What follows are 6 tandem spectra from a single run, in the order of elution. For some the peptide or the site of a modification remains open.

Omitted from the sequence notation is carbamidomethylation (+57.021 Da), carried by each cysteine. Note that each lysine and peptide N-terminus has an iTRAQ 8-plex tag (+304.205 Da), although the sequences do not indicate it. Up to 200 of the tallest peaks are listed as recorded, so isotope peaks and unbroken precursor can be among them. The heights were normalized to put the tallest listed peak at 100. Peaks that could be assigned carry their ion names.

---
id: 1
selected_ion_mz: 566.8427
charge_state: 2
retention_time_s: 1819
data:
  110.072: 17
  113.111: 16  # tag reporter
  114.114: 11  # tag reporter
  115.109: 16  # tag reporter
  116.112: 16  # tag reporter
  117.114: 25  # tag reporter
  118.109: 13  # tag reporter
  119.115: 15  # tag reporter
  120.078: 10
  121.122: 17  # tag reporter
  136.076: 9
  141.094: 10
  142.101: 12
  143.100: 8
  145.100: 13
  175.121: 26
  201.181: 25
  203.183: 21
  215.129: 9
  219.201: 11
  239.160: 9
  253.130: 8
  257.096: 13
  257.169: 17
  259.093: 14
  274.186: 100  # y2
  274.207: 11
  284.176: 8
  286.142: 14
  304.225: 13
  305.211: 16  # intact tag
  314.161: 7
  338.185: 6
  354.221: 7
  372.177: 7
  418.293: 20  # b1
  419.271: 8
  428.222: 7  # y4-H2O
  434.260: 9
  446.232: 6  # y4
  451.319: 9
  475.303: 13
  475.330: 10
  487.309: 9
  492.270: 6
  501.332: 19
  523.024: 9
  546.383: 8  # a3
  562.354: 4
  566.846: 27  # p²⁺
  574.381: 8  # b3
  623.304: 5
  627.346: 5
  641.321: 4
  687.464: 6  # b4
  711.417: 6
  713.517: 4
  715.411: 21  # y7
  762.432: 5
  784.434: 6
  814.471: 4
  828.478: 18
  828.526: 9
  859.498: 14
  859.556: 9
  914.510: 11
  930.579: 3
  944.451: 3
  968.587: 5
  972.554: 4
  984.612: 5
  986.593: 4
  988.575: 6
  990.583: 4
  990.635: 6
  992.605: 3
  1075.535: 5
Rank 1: LGVLGDVR
Confidence: 98%

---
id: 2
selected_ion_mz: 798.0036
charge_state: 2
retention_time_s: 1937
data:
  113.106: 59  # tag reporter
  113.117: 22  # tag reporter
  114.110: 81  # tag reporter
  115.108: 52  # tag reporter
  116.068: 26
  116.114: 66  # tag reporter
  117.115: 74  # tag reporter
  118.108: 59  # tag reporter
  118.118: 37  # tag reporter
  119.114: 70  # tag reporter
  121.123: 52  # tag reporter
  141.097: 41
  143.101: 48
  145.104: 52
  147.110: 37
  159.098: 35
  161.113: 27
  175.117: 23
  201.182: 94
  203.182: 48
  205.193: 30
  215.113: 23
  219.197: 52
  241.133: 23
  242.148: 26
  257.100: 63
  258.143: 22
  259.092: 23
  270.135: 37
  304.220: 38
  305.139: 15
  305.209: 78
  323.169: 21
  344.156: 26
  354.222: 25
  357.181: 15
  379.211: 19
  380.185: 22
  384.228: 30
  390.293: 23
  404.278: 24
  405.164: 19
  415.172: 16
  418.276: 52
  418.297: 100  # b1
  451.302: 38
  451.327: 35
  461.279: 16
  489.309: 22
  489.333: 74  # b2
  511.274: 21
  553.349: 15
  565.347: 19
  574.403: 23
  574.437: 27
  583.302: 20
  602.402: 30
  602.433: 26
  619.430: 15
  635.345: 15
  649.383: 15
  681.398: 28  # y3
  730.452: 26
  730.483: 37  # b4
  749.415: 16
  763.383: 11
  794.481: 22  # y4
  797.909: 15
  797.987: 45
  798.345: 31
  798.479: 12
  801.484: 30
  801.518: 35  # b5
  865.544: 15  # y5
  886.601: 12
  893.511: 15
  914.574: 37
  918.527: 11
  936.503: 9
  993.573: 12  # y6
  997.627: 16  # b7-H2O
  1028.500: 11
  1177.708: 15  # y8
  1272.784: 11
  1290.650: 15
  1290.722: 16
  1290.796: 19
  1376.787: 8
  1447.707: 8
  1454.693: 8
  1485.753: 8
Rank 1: LALQALTEK
Confidence: 99%

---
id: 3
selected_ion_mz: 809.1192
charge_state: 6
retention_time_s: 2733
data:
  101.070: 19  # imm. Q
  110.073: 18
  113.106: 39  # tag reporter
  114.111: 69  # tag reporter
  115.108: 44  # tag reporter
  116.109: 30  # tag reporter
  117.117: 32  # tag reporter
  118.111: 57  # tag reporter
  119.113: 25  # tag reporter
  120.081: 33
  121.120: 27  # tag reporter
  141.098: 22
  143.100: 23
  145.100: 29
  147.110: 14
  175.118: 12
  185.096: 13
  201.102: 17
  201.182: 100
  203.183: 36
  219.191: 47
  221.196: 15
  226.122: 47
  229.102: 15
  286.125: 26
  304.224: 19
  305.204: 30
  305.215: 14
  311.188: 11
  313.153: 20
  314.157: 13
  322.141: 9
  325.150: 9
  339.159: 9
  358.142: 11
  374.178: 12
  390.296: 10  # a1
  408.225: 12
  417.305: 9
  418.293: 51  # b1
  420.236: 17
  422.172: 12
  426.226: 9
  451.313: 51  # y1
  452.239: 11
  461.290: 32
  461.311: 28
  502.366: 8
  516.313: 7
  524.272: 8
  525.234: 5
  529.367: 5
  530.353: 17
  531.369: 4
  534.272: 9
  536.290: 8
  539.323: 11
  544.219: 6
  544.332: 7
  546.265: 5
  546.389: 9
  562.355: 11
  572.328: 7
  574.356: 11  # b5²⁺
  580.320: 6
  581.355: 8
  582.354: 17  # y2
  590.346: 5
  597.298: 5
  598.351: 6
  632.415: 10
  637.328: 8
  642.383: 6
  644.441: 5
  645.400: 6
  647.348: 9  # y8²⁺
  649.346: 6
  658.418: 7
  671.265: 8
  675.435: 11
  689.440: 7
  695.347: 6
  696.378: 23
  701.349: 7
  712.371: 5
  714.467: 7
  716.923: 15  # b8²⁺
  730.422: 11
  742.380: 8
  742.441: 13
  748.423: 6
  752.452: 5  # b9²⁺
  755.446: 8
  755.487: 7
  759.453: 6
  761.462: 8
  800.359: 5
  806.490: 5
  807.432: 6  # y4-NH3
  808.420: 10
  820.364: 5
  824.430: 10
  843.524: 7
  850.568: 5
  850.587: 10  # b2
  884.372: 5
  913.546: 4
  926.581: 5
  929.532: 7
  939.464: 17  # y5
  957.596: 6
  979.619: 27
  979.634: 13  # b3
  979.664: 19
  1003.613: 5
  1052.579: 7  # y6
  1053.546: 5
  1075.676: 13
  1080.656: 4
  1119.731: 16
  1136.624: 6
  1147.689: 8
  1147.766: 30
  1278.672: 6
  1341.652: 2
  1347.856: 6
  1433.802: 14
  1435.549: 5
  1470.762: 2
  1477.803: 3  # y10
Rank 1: LKEPAPMGAQGEPDPKPQIGSAFLPSQLLDQNMK
Confidence: 60%

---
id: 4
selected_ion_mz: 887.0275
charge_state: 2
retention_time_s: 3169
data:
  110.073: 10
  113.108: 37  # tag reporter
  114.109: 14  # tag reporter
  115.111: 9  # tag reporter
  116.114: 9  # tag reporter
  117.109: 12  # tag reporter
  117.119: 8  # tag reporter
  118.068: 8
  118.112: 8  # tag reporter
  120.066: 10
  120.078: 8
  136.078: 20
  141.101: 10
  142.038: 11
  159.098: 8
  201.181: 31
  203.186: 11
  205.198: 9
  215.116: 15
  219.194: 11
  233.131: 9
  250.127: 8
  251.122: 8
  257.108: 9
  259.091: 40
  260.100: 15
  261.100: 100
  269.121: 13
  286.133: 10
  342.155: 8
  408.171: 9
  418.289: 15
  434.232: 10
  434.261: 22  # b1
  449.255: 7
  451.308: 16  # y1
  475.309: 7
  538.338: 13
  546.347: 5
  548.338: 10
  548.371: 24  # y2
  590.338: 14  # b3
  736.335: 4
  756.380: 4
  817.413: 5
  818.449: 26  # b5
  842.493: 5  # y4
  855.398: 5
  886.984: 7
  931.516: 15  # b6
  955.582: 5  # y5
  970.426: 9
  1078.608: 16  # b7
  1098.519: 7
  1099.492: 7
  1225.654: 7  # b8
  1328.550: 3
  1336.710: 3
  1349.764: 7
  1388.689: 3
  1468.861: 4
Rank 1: EVGLDLFFPK
Confidence: 99%

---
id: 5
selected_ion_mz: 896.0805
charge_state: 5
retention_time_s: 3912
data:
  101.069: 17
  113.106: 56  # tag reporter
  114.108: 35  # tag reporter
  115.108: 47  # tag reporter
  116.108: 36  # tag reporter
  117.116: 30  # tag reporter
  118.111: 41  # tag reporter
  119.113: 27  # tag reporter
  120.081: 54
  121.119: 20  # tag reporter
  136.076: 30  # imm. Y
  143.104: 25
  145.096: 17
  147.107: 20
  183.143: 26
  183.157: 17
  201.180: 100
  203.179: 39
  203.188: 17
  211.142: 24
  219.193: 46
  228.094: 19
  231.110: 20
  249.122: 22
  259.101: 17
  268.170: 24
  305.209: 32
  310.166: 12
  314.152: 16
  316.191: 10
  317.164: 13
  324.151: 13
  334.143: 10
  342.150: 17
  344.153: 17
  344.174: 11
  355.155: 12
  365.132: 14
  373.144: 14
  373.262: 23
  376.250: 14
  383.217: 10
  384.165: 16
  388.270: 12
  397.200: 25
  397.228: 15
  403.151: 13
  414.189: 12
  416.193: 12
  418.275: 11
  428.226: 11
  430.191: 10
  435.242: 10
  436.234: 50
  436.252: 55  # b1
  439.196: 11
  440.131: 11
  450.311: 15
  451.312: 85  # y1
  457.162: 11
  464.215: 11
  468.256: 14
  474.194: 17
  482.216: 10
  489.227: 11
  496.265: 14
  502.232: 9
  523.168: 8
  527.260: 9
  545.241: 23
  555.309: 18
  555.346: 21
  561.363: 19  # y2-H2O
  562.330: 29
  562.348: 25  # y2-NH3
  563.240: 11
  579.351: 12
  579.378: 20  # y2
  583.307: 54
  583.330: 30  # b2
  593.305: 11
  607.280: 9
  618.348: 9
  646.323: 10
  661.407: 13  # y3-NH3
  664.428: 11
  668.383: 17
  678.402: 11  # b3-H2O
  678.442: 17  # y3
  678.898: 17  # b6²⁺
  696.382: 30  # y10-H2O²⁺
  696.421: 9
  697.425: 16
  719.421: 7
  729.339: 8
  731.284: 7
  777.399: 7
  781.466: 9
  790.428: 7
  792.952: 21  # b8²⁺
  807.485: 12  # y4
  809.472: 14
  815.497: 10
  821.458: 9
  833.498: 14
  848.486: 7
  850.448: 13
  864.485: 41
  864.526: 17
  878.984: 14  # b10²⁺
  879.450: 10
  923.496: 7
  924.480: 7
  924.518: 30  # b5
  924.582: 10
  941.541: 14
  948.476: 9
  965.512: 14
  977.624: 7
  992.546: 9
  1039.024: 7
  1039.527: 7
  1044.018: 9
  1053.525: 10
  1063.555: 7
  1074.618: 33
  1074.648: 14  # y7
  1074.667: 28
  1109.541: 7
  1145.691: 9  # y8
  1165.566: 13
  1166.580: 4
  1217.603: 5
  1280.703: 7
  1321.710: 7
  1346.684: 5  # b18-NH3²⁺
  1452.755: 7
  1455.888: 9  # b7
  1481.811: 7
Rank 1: MFILDKVEGDTCSLNEFTITGSTYAPIGEVQK
Confidence: 90%

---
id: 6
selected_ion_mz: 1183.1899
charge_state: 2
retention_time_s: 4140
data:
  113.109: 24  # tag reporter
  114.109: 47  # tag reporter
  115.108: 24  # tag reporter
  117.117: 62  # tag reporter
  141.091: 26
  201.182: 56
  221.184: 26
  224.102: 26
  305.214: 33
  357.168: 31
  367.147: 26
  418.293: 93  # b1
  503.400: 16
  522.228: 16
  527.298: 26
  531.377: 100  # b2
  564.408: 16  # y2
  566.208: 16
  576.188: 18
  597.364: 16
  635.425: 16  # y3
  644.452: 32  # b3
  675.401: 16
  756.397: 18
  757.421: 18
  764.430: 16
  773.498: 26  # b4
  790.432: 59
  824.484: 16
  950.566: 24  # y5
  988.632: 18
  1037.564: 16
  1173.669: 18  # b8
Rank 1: LLLEQSANEIWEAIK
Confidence: 90%

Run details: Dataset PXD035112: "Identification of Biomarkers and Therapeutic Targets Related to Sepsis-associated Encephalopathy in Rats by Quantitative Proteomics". Source species: Rattus norvegicus. The study looks for brain proteins altered in sepsis-associated encephalopathy in a rat model. Rats got cecal ligation and puncture (CLP) or sham surgery, whole brains were taken 24 h later, and pooled brain lysates from both groups were compared by isobaric-labelled quantitative proteomics. Digest: trypsin. Data were collected on TripleTOF 5600.